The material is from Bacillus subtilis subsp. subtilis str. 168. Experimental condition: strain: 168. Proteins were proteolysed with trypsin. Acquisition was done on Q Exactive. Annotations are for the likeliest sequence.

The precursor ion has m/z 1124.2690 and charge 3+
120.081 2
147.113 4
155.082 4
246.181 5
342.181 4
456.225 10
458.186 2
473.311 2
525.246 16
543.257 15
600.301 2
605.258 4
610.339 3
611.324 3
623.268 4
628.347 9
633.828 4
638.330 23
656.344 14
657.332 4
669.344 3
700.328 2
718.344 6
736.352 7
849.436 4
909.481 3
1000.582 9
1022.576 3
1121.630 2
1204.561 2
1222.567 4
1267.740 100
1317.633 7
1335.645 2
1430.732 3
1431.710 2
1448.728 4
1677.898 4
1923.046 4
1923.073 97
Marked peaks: 147.113 y1 +K; 246.181 y2 +V; 473.311 y4 +NI; 1000.582 y10; 1267.740 y13 +PGL; 1923.073 y19; 623.268 b6; 736.352 b7 +I; 849.436 b8 +I; 1222.567 b12; 1335.645 b13 +L; 1448.728 b14 +I; 458.186 b5-H2O; 605.258 b6-H2O; 718.344 b7-H2O; 1204.561 b12-H2O; 1317.633 b13-H2O; 1431.710 b14-NH3; 155.082 int PG; 342.181 int PPF; 456.225 int PPFN; 543.257 int PPFNS; 656.344 int PPFNSI; 120.081 F immonium
Best hit: SSATEFIIDGNSLIPPFNSIPGLGTNAALNIVK
Probability correct: 0.90
Modifications: none
Molecular formula: C152H244N38O48
Monoisotopic mass: 3369.7820 Da
Precursor mass error: +0.9 ppm
Bonds covered: 11 of 32
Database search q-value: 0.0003
Protein match: DNA polymerase III PolC-type (polC, P13267)
Position in protein: 1360-1392
Taxon: Bacillus subtilis
Residues whose order the peaks leave open: S1-F6, D9-S12, P15-I20, P21-L23, G24-L29, N30-I31